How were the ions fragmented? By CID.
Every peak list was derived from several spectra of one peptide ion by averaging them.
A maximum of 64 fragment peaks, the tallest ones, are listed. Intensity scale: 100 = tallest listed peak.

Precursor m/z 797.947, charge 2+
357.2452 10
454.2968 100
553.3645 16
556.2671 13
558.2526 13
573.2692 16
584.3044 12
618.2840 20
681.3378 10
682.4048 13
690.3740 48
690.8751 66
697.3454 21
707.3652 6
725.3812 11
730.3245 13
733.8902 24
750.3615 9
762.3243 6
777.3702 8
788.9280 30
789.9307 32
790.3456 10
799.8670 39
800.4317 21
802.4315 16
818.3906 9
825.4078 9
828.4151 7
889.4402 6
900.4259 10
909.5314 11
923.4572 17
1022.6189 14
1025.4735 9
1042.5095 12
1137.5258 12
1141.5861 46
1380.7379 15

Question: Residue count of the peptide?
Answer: 14 amino acid residues.

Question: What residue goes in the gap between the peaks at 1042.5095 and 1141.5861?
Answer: Observed difference: 99.0766. Matching residue: valine (V). Residue mass: 99.0684.

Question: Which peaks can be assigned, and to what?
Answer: y(3) (357.25) | y(4) (454.30) | y(5) (553.36) | y(6) (682.40) | y(8) (909.53) | y(9) (1022.62) | y(12)^2 (690.37) | y(13)^2 (733.89) | b(5) (573.27) | b(9) (1042.51) | b(10) (1141.59) | y(13)-17^2 (725.38) | precursor-18^2 (788.93) | internal-PMELI (584.30) | y(12)^2+i (690.88)

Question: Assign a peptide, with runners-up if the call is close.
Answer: KSPMELINEVPPIK
Estimated probability: 99%
Also possible: none close

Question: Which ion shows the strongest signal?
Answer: For m/z 454.2968, the assignment is y(4): the last 4 residues (PPIK), charge 1+.

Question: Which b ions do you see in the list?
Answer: b5, b9 and b10.